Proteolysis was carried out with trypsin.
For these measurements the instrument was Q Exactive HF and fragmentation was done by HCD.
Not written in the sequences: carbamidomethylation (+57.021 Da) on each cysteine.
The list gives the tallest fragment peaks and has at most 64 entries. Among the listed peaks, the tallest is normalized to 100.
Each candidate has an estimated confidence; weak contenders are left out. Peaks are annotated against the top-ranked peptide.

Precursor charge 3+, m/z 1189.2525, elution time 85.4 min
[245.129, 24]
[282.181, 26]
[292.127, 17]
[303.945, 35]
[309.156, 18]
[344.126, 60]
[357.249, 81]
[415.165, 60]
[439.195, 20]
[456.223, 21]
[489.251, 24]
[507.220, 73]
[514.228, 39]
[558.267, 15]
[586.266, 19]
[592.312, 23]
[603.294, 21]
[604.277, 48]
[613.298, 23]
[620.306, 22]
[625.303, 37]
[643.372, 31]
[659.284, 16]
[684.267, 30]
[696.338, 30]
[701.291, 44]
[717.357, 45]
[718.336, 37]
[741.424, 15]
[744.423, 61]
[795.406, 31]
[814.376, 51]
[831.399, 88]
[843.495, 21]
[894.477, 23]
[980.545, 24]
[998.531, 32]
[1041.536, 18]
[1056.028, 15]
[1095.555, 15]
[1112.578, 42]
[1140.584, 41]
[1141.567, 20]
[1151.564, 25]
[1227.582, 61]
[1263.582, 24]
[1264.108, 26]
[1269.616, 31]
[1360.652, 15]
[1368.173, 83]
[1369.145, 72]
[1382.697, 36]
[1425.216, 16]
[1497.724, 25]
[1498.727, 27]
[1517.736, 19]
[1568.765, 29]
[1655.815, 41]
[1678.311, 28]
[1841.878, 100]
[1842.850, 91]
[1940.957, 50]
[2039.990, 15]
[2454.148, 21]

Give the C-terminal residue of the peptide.
Lysine, written K.

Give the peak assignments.
y3 +PIK (357.249), y6 +GTQ (643.372), y7 +T (744.423), y8 +V (843.495), y9 +H (980.545), y10 +C (1140.584), y11 +E (1269.616), y12 +L (1382.697), y13 +D (1497.724), y14 +A (1568.765), y15 +S (1655.815), y17 +GE (1841.878), y18 +V (1940.957), y19 +V (2039.990), y20^2 +A (1056.028), y23 +PMD (2454.148), y23^2 (1227.582), y26^2 +PLA (1368.173), b3 +NPP (309.156), b4 +F (456.223), b5 +F (603.294), b7 +DI (831.399), b9 +PL (1041.536), b10 +A (1112.578), b3-NH3 (292.127), b4-NH3 (439.195), b5-NH3 (586.266), b6-NH3 (701.291), b7-NH3 (814.376), b10-NH3 (1095.555), internal PF (245.129), internal PLA (282.181), internal PMD (344.126), internal APMD (415.165), internal PPFF (489.251), internal PFFD (507.220), internal PMDAV (514.228), internal PPFFD (604.277), internal PMDAVV (613.298), internal PFFDI (620.306), internal PLAPMD (625.303), internal PPFFDI (717.357), y13 M+1 (1498.727)

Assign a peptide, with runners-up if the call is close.
NPPFFDIPLAPMDAVVGESADLECHVTGTQPIK (confidence 99%)

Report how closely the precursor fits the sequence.
Theory gives m/z 1189.2496; the error is then +2.5 ppm.

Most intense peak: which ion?
You are looking at y17 at m/z 1841.878, which corresponds to the last 17 residues (GESADLECHVTGTQPIK), charge 1+.